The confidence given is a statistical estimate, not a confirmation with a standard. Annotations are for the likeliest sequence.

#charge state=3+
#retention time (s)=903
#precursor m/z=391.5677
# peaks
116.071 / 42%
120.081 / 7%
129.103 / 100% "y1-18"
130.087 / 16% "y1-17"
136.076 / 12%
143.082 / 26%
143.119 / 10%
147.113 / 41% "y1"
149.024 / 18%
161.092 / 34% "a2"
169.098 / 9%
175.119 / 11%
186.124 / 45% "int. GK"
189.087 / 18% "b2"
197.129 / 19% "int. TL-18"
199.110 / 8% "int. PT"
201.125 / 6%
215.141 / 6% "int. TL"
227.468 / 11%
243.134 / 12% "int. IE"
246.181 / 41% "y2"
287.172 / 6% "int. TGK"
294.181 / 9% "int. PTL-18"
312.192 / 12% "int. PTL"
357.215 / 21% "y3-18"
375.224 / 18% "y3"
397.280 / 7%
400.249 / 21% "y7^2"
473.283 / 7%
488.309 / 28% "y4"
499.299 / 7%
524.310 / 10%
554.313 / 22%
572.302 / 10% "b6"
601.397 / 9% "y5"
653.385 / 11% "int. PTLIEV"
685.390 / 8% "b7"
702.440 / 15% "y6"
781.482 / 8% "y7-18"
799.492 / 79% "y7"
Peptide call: STGKPTLIEVK (prob. 99%)
Modifications: none | Formula: C52H93N13O17 | Monoisotopic mass: 1171.6812 Da | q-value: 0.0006 | Precursor neutral mass: 1171.681 Da

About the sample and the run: Proteins were cut into peptides with trypsin. Tandem mass spectra were obtained on Q Exactive HF by means of HCD fragmentation.